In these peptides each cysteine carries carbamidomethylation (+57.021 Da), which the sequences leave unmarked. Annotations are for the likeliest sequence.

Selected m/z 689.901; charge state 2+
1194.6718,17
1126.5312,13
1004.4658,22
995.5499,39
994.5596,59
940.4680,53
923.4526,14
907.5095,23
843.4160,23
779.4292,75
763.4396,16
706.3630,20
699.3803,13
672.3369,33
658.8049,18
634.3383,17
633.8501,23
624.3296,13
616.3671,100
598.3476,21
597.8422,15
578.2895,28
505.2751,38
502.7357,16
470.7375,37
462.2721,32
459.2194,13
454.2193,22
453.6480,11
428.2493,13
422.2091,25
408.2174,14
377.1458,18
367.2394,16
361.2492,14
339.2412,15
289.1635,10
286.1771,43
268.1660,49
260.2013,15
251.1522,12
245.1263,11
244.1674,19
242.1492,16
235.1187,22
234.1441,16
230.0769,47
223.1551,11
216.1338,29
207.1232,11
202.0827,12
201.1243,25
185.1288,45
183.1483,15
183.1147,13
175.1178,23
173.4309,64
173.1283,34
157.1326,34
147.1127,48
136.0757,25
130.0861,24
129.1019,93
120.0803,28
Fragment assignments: y6 at 616.37, y1-18 at 129.10, y7 at 779.43, y9 at 994.56, b3-18 at 268.17, y1 at 147.11, b2 at 185.13, b3 at 286.18, a2 at 157.13, immonium Y at 136.08, y1-17 at 130.09, y8 at 907.51, y6-18 at 598.35, y11 at 1194.67, b7 at 763.44, b4-18 at 367.24, y2 at 260.20, y11^2 at 597.84, y3 at 361.25
ID: IATVSKYPGTTIK (99%)
Molecular formula: C63H107N15O19
Share of listed intensity explained: 42%
Bonds covered: 9 of 12
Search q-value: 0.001
Source protein: Ribosome biogenesis GTPase YqeH (yqeH, D5RCM8)
Species: Fusobacterium nucleatum
Residues whose order the peaks leave open: I1-A2, P8-T10

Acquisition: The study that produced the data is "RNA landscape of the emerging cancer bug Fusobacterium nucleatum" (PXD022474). This one is from Fusobacterium nucleatum subsp. nucleatum ATCC 23726. The digesting enzyme was trypsin. Instrument used: Orbitrap Fusion. Fragmentation used: HCD.